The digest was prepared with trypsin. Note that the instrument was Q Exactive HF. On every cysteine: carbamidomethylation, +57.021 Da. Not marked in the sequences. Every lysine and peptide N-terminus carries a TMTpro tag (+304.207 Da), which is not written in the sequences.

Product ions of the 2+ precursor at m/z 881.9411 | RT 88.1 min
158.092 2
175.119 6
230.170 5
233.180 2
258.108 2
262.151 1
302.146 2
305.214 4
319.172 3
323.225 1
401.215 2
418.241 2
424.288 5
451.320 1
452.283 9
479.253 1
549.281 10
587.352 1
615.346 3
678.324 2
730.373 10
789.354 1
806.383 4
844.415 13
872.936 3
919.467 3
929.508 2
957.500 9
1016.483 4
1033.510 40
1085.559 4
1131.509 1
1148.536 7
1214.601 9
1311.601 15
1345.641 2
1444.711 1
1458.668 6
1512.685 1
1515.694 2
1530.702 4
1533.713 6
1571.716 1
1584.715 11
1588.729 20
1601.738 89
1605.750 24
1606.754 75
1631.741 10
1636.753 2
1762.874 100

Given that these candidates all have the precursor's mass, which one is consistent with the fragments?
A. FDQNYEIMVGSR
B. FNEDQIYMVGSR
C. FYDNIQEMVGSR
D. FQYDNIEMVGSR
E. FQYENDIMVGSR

C
Matched b and y ion counts: 10 for A, 10 for B, 20 for C, 12 for D and 10 for E.

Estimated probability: 0.99
Fragment ions:
158.092,y1-NH3+
175.119,y1+
262.151,y2+
302.146,y3-NH3+
305.214,intact tag
319.172,y3+
401.215,y4-NH3+
418.241,y4+
424.288,a1+
452.283,b1+
549.281,y5+
587.352,a2+
615.346,b2+
678.324,y6+
730.373,b3+
789.354,y7-NH3+
806.383,y7+
844.415,b4+
872.936,p-H2O++
919.467,y8+
929.508,a5+
957.500,b5+
1016.483,y9-NH3+
1033.510,y9+
1085.559,b6+
1131.509,y10-NH3+
1148.536,y10+
1214.601,b7+
1311.601,y11+
1345.641,b8+
1444.711,b9+
1762.874,p+